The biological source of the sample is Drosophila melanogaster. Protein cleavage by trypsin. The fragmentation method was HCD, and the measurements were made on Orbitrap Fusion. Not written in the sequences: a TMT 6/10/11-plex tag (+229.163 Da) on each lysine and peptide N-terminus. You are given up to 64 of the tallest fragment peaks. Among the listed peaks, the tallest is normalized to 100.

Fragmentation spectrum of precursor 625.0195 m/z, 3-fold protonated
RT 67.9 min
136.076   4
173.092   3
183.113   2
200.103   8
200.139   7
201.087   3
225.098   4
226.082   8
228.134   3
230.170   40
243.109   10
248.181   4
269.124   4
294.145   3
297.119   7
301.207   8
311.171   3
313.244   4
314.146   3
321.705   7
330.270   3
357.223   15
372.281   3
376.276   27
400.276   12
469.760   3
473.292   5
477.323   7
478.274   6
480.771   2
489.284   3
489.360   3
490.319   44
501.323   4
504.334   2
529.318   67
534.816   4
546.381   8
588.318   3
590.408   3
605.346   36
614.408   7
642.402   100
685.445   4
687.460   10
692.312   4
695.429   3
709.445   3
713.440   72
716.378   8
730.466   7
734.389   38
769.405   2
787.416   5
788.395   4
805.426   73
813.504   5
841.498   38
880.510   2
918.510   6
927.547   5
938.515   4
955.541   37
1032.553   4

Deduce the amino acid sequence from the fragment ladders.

The precursor at m/z 625.0195, charge 3+, has a neutral mass of 1872.037 Da.

Beginning at water plus a proton (19.018), read the y ions from the C-terminus:
y1 376.276: +357.258 = K(+229.16)
y2 490.319: +114.043 = N
y3 605.346: +115.027 = D
y4 734.389: +129.043 = E
y5 805.426: +71.037 = A
y6 918.510: +113.084 = L/I
y7 1032.553: +114.043 = N
Delta (MH+ - last y): 840.49 = an unread stretch

Reading from the N-terminal end, the b series starts at a proton (1.007):
b1 301.207: +300.200 = A with the terminal +229.16
b2 400.276: +99.069 = V
b3 529.318: +129.042 = E
b4 642.402: +113.084 = L/I
b5 713.440: +71.038 = A
b6 841.498: +128.058 = Q
b7 955.541: +114.043 = N

Spectrum assigned to AVELAQNIAEDNK (calc. 1872.036 Da). Note that the steps do not separate L from I.

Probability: 0.99
Peak assignments: 642.402 -> b4; 805.426 -> y5; 713.440 -> b5; 529.318 -> b3; 490.319 -> y2; 230.170 -> tag ion; 734.389 -> y4; 841.498 -> b6; 955.541 -> b7; 605.346 -> y3; 376.276 -> y1; 400.276 -> b2; 243.109 -> int. QN; 200.103 -> int. AQ; 301.207 -> b1; 716.378 -> y4-H2O; 614.408 -> a4; 200.139 -> int. NI-CO; 918.510 -> y6; 813.504 -> a6; 927.547 -> a7; 787.416 -> y5-H2O; 473.292 -> y2-NH3; 501.323 -> a3; 938.515 -> b7-NH3; 1032.553 -> y7; 685.445 -> a5; 788.395 -> y5-NH3; 201.087 -> int. AE; 588.318 -> y3-NH3; 695.429 -> b5-H2O; 173.092 -> int. AE-CO; 314.146 -> int. AQN; 372.281 -> a2; 228.134 -> int. NI